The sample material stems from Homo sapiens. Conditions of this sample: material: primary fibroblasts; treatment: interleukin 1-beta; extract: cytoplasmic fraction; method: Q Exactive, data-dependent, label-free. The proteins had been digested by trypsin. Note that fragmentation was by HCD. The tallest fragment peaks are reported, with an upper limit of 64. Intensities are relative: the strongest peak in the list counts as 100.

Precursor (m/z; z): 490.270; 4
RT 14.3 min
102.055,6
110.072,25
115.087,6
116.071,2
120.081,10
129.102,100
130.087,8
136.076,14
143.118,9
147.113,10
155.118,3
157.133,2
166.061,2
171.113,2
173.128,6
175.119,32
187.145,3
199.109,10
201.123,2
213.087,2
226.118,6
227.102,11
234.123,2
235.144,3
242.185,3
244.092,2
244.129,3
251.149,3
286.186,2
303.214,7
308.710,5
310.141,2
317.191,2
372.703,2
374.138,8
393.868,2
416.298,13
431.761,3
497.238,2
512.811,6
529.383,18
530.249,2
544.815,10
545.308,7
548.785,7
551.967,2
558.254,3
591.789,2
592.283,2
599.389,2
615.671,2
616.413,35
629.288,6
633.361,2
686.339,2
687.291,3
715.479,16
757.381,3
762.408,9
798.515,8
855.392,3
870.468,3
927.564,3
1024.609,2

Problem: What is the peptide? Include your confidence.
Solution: LKDQDKAAPEM(+15.99)VSLLKR, probable, 90%

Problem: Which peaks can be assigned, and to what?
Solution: 102.06 (imm(E)) | 175.12 (y1+) | 242.19 (b2+) | 286.19 (y2-NH3+) | 303.21 (y2+) | 308.71 (y5++) | 374.14 (internal-PEM(+15.99)) | 416.30 (y3+) | 431.76 (y7++) | 512.81 (y9-CH4SO++) | 529.38 (y4+) | 544.82 (y9++) | 548.79 (b10++) | 599.39 (y5-NH3+) | 615.67 (y16+++) | 616.41 (y5+) | 715.48 (y6+) | 798.52 (y7-CH4SO+) | 870.47 (b8+) | 927.56 (y8-CH4SO+) | 1024.61 (y9-CH4SO+)

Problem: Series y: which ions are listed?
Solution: y1, y2, y3, y4, y5, y6, y7, y9 and y16.

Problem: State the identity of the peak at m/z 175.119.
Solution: m/z 175.119: y1+, the last residue (R), charge 1+.

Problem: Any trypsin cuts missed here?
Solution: Missed cleavages: 3; C-terminal to K2, K6 and K16.